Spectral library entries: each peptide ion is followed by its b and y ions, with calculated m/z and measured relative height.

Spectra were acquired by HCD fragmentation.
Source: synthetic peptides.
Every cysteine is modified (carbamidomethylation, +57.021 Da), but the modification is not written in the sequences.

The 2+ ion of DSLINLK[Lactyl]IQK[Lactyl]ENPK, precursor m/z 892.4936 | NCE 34
147.113 153 y1
203.066 179 b2
244.166 418 y2
316.150 669 b3
358.208 347 y3
429.234 187 b4
487.251 222 y4
543.277 114 b5
564.817 45 y8 2+
656.361 170 b6
687.367 301 y5
815.426 625 y6
856.477 51 b7
928.510 999 y7
1128.626 890 y8
1241.710 343 y9
1355.753 907 y10
1468.837 98 y11

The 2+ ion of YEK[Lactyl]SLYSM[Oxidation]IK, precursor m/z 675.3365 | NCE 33
147.113 176 y1
260.197 159 y2
293.113 371 b2
347.176 21 b5 2+
407.232 179 y3
493.229 427 b3
494.264 559 y4
529.284 102 y8 2+
580.261 94 b4
657.328 613 y5
693.345 39 b5
770.412 384 y6
856.409 13 b6
857.444 999 y7
1057.560 435 y8
1186.602 103 y9

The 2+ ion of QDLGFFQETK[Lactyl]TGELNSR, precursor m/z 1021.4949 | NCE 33
175.119 489 y1
244.093 999 b2
262.151 282 y2
357.177 563 b3
376.194 380 y3
414.198 204 b4
489.278 378 y4
539.280 155 y9 2+
561.267 196 b5
675.342 486 y6
741.365 192 y12 2+
776.390 671 y7
976.506 158 y8
1077.553 401 y9
1206.596 290 y10
1334.655 178 y11

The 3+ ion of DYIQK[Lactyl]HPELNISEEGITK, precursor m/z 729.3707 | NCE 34
147.113 216 y1
248.160 395 y2
279.098 905 b2
361.245 36 y3
392.182 122 b3
418.266 273 y4
542.259 33 b8 2+
547.309 238 y5
598.801 28 b9 2+
655.822 35 b10 2+
665.348 49 y12 2+
676.351 184 y6
720.356 90 b5
733.878 113 y13 2+
763.383 820 y7
833.936 100 y14 2+
857.415 138 b6
876.467 211 y8
897.965 98 y15 2+
913.434 40 b15 2+
954.507 277 y16 2+
990.510 224 y9
1083.510 73 b8
1103.594 137 y10
1196.595 54 b9
1232.637 97 y11
1310.638 129 b10
1329.690 999 y12
1466.749 110 y13

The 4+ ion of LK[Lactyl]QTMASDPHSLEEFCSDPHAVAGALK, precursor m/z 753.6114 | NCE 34
147.113 400 y1
260.197 173 y2
314.207 780 b2
331.234 57 y3
383.732 294 y8 2+
388.255 90 y4
432.259 999 y9 2+
442.266 179 b3
459.293 240 y5
533.288 77 y11 2+
543.314 81 b4
558.361 156 y6
629.398 425 y7
674.354 35 b5
745.391 60 b6
751.359 77 y14 2+
766.457 90 y8
863.510 590 y9
978.537 57 y10
1065.569 157 y11